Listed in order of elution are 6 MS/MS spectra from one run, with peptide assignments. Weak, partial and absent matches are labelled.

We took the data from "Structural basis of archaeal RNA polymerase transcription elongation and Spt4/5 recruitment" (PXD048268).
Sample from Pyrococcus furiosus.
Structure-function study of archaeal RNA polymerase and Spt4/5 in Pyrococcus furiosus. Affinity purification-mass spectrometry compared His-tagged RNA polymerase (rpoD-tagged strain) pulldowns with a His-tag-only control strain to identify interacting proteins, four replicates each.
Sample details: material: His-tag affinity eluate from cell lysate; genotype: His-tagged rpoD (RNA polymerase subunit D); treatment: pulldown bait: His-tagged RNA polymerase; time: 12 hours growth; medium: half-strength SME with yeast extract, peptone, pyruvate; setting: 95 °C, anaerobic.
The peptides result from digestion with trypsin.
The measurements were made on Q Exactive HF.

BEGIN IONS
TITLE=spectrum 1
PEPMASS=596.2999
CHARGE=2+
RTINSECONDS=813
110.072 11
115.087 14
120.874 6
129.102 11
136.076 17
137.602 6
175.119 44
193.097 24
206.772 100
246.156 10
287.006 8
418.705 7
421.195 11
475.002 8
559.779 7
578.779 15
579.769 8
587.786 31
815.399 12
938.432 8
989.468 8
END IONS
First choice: unassigned

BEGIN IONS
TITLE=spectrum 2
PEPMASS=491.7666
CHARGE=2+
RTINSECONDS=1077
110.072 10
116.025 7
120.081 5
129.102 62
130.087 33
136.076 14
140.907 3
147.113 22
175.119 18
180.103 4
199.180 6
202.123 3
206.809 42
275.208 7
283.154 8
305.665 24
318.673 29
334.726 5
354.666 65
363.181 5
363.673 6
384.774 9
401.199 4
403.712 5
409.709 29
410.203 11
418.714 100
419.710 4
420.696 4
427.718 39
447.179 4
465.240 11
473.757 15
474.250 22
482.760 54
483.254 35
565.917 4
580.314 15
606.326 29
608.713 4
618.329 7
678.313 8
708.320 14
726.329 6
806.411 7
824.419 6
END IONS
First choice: none found

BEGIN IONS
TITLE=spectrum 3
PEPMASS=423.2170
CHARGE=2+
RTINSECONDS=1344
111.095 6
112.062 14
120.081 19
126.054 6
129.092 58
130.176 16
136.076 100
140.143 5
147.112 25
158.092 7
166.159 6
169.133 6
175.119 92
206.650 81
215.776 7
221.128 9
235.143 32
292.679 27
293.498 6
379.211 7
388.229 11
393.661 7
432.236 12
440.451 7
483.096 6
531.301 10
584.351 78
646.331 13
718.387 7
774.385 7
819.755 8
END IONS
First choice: AGADVWAR, probability 90%
Mods: none
Bonds covered: 5 of 7
Protein match: Digeranylgeranylglycerophospholipid reductase (PF0097, Q8U4J0)
Peak labels:
m/z 158.092: y1-NH3+
m/z 175.119: y1+
m/z 432.236: y3+
m/z 531.301: y4+
m/z 646.331: y5+
m/z 774.385: y7+

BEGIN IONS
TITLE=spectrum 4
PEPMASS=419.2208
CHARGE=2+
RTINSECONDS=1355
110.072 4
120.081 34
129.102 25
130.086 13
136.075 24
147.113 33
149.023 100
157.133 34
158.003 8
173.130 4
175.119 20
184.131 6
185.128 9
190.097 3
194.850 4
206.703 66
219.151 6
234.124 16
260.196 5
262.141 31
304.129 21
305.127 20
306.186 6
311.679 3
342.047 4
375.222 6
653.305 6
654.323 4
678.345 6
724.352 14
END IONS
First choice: none found

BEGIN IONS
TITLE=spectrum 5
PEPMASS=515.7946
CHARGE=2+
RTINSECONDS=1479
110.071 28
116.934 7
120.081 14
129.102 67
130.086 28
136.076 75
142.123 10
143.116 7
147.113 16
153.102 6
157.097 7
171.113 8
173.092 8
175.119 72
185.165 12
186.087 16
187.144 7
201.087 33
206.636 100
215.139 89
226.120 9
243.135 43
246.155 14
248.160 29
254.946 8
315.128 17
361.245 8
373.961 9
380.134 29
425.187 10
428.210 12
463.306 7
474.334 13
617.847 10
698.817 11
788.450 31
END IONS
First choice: IENAELLTK, probability 95%
Mods: none
Bonds covered: 6 of 8
Protein match: Pleiotropic regulatory protein degT (PF0767, Q8U2R5)
Peak labels:
m/z 129.102: y1-H2O+
m/z 130.086: y1-NH3+
m/z 147.113: y1+
m/z 215.139: a2+
m/z 243.135: b2+
m/z 248.160: y2+
m/z 315.128: int ENA
m/z 361.245: y3+
m/z 428.210: b4+
m/z 474.334: y4+
m/z 788.450: y7+

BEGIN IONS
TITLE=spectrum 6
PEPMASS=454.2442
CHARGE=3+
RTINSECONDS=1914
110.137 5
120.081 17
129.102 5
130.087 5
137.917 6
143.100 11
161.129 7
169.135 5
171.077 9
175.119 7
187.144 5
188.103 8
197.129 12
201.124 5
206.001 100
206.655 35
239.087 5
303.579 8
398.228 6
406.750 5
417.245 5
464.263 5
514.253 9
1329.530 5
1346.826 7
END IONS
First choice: unassigned